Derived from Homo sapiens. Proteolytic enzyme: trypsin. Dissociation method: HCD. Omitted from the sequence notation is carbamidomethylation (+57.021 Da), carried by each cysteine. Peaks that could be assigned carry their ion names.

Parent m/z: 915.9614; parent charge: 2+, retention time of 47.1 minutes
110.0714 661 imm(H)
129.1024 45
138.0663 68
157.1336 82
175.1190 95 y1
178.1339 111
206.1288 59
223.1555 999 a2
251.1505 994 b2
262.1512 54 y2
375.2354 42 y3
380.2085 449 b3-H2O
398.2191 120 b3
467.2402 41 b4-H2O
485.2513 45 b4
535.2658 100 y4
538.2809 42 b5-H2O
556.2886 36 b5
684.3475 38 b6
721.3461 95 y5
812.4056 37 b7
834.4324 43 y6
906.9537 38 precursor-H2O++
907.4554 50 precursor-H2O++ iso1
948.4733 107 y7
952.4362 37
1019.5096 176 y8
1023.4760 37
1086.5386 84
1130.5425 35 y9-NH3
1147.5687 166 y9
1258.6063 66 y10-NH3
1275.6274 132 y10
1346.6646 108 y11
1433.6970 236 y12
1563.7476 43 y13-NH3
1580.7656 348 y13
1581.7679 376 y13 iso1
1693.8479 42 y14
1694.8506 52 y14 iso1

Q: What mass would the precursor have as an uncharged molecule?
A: (m/z − 1.00728) × 2 = 1829.908 Da.

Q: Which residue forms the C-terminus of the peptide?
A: Arginine (R)

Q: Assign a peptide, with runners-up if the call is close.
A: HLFSAQQANLWCLSR [confident, 99%]

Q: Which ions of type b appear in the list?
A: b2, b3, b4, b5, b6 and b7.

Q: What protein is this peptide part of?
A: Thyroglobulin (TG, P01266), residues 1882 to 1896.